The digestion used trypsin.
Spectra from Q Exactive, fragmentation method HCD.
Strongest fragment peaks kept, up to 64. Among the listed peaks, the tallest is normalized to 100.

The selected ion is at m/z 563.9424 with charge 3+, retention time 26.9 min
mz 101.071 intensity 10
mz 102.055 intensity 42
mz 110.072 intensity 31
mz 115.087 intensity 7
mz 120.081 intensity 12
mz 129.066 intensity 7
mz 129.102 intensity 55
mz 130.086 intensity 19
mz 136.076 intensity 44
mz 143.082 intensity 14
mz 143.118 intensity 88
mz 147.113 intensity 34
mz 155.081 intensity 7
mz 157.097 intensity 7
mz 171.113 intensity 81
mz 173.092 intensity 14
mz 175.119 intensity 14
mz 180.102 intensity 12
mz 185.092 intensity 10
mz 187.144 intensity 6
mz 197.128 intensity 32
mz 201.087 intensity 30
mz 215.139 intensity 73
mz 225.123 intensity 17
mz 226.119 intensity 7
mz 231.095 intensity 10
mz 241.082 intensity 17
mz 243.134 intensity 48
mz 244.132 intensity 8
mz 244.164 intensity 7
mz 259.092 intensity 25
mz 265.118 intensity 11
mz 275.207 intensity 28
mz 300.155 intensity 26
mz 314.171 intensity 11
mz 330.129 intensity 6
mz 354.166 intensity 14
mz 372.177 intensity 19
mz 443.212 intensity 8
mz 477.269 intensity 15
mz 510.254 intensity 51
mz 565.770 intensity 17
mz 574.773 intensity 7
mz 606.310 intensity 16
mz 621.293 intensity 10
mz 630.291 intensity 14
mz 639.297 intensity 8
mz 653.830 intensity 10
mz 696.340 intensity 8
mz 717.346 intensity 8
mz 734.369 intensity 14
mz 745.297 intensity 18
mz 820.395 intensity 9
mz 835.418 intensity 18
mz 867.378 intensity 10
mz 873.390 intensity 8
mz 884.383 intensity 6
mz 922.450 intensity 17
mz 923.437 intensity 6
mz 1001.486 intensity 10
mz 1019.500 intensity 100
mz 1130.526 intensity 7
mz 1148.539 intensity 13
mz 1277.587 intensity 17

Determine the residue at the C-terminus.
Lysine, symbol K.

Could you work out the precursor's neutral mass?
1688.805 Da, calculated as (m/z − 1.00728) × 3.

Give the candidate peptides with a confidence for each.
VAEIEEPSTQESDKK, probability 0.99

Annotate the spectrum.
101.071 = immonium Q; 102.055 = immonium E; 129.102 = y1-H2O; 130.086 = y1-NH3; 143.118 = a2; 147.113 = y1; 157.097 = int PS-CO; 171.113 = b2; 173.092 = int AE-CO; 185.092 = int PS; 201.087 = int AE; 215.139 = int EI-CO; 225.123 = int EI-H2O; 241.082 = int EE-H2O; 243.134 = int EI; 244.132 = int DK; 259.092 = int EE; 275.207 = y2; 300.155 = b3; 314.171 = int AEI; 354.166 = int EIE-H2O; 372.177 = int EIE; 443.212 = int AEIE; 477.269 = y4; 510.254 = y9 2+; 565.770 = y10-H2O 2+; 574.773 = y10 2+; 606.310 = y5; 630.291 = y11-H2O 2+; 639.297 = y11 2+; 717.346 = y6-NH3; 734.369 = y6; 835.418 = y7; 922.450 = y8; 1001.486 = y9-H2O; 1019.500 = y9; 1130.526 = y10-H2O; 1148.539 = y10; 1277.587 = y11